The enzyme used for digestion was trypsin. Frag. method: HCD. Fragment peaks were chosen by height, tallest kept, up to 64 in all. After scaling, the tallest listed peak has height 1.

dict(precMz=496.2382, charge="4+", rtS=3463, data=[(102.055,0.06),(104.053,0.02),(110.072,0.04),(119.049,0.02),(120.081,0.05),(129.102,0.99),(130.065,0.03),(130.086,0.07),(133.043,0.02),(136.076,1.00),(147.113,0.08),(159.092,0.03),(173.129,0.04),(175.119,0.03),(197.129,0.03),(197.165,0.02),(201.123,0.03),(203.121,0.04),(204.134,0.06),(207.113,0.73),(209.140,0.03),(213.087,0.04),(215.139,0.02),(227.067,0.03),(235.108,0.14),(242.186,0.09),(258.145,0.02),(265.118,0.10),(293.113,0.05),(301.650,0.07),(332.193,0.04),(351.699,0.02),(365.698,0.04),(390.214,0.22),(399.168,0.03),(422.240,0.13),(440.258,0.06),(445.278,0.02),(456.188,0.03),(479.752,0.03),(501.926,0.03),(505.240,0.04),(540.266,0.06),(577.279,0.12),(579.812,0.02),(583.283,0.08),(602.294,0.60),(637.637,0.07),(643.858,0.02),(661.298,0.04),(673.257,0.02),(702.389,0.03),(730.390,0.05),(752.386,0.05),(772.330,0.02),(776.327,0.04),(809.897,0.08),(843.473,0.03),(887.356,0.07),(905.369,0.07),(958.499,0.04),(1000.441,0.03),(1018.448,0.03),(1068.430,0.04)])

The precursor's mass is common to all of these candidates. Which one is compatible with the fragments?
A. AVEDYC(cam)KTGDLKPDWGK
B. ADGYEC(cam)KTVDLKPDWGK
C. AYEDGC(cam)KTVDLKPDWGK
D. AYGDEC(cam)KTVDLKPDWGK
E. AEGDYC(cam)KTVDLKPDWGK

C - AYEDGC(cam)KTVDLKPDWGK. Matching b and y ions: 13 for A, 15 for B, 21 for C, 17 for D and 15 for E.

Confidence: confident, 99%
Ion assignments: immonium Y = 136.076; y1-18 = 129.102; a2 = 207.113; y5 = 602.294; y3 = 390.214; b2 = 235.108; y7^2 = 422.240; int(YE-28) = 265.118; int(LK) = 242.186; y1 = 147.113; y15^3 = 583.283; y14^2 = 809.897; y1-17 = 130.086; y16^3 = 637.637; y5^2 = 301.650; y2 = 204.134; immonium E = 102.055; y14^3 = 540.266; y13^2 = 752.386; y6 = 730.390; int(YE) = 293.113; y4 = 505.240; int(TV-28) = 173.129; y6^2 = 365.698; y8 = 958.499; int(PD) = 213.087; int(PDWG) = 456.188; int(PDW) = 399.168; int(TV) = 201.123; y7 = 843.473; y13^3 = 501.926; immonium W = 159.092; y8^2 = 479.752; y10^2 = 579.812; y11^2 = 643.858; immonium C(cam) = 133.043